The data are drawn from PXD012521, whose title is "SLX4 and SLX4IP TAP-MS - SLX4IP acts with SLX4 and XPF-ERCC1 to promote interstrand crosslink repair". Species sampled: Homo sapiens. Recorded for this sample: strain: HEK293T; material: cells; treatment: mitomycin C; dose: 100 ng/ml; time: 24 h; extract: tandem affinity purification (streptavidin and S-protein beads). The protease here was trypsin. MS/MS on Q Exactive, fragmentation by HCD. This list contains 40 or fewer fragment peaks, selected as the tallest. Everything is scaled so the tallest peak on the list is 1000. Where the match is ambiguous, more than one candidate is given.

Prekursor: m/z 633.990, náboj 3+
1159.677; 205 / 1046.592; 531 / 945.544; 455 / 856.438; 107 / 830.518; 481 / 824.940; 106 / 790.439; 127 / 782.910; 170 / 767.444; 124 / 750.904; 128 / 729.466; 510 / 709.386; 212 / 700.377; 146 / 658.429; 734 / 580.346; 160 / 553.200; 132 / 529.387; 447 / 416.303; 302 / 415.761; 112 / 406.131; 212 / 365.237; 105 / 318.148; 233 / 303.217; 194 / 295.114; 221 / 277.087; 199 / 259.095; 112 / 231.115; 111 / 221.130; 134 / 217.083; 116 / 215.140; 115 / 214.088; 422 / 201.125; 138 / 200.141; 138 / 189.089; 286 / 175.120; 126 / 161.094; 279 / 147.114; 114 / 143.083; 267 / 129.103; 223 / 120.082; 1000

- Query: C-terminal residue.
  The residue is lysine (K).

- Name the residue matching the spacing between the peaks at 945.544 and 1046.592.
  They sit 101.048 apart, and that matches threonine (T) (residue mass 101.048).

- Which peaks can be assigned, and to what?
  [(120.082, "F immonium"), (129.103, "y1-H2O"), (147.114, "y1"), (161.094, "a2"), (189.089, "b2"), (200.141, "y3-NH3 2+"), (215.140, "int. LT"), (217.083, "int. TD"), (259.095, "int. EE"), (277.087, "int. M(ox)E"), (295.114, "int. FM(ox)"), (303.217, "y2"), (318.148, "b3-H2O"), (365.237, "y6 2+"), (406.131, "int. M(ox)EE"), (415.761, "y7 2+"), (416.303, "y3"), (529.387, "y4"), (553.200, "int. FM(ox)EE"), (580.346, "y10 2+"), (658.429, "y5"), (700.377, "y12-H2O 2+"), (709.386, "y12 2+"), (729.466, "y6"), (750.904, "y13-CH4SO 2+"), (782.910, "y13 2+"), (830.518, "y7"), (856.438, "y14 2+"), (945.544, "y8"), (1046.592, "y9"), (1159.677, "y10")]

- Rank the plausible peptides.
  STFM(ox)EELTDTAEIIRK
Probability: 0.99
Close rivals: none close

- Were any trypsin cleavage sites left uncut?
  Cleavage was missed after R15, for a total of 1.